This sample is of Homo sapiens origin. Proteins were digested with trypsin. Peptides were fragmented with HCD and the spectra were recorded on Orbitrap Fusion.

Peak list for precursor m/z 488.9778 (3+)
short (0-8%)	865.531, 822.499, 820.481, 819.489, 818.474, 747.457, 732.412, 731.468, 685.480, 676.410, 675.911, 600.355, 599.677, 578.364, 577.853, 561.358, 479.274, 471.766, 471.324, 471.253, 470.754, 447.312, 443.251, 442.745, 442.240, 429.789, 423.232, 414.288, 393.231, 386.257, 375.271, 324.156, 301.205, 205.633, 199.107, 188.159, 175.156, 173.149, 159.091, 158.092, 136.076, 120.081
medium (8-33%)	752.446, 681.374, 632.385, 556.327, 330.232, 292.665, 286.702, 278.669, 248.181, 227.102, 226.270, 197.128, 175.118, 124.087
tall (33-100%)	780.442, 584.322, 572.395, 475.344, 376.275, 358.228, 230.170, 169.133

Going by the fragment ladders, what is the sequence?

The uncharged mass of the precursor at m/z 488.9778 (3+) is 1463.912 Da.

y series, read from the C-terminus, beginning at water plus a proton (19.018):
y1 376.275: +357.257 = K(+229.16)
y2 475.344: +99.069 = V
y3 572.395: +97.051 = P
y4 685.480: +113.085 = L/I
From: last y ion; to: whole peptide (MH+); difference: 779.44 = a gap of unknown composition

b series, read from the N-terminus, beginning at a proton (1.007):
b1 358.228: +357.221 = Q with the terminal +229.16
b3 584.322: +226.094 = a gap that may be E + P (this step gives no order)
b4 681.374: +97.052 = P
b5 780.442: +99.068 = V

Combined: [+229.1629]-Q(226.094 Da)PVLPVK[+229.1629]. These steps give only the mass of each gap. Mass does not tell L from I, so L stands for either.

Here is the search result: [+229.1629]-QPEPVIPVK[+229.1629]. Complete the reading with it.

PE accounts for the 226.094 gap (calc. 226.095).
The peptide's calculated mass is 1463.912 Da.

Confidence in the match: 0.99
Peak assignments:
376.275 → y1
475.344 → y2
572.395 → y3
286.702 → y3++
685.480 → y4
358.228 → b1
584.322 → b3
681.374 → b4
780.442 → b5
330.232 → a1
556.327 → a3
752.446 → a5
169.133 → internal PV-CO
197.128 → internal PV
199.107 → internal PE-CO
227.102 → internal PE
324.156 → internal PEP
230.170 → tag ion